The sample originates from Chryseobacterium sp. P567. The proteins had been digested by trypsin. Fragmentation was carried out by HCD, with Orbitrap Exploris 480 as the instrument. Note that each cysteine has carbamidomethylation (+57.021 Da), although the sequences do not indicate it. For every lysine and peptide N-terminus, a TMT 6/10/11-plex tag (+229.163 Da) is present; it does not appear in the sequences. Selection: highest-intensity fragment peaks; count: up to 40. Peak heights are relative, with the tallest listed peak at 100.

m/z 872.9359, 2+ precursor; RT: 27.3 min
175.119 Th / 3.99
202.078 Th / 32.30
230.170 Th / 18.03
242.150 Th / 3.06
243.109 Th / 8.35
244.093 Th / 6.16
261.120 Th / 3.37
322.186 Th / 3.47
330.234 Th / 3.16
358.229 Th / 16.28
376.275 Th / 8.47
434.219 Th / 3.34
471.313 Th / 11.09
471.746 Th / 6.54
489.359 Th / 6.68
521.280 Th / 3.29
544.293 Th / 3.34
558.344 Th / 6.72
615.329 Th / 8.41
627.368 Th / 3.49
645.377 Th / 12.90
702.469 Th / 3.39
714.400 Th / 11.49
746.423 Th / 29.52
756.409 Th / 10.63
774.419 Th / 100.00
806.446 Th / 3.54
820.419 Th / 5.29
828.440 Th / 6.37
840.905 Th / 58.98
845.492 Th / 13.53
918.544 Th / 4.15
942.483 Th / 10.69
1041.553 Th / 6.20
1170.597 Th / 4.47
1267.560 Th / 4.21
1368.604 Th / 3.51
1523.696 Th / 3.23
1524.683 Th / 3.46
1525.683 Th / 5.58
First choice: AENAVNNVENSLQN
Reliability: 0.90
PTMs: only the fixed ones
Monoisotopic mass: 1743.8590 Da
Cleavages seen: 8 of 13
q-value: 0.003
Protein: YtxH domain-containing protein (EU348_21415, A0A411DTF5)
Observed mass: 1743.857 Da
Order not fixed by the main ion series: A1-N3, N10-L12, Q13-N14
Interpreted peaks: 230.17 cleaved tag, 243.11 y2-H2O, 244.09 y2-NH3, 261.12 y2, 544.29 b3, 615.33 b4, 714.40 b5, 828.44 b6, 942.48 b7, 1041.55 b8, 1170.60 b9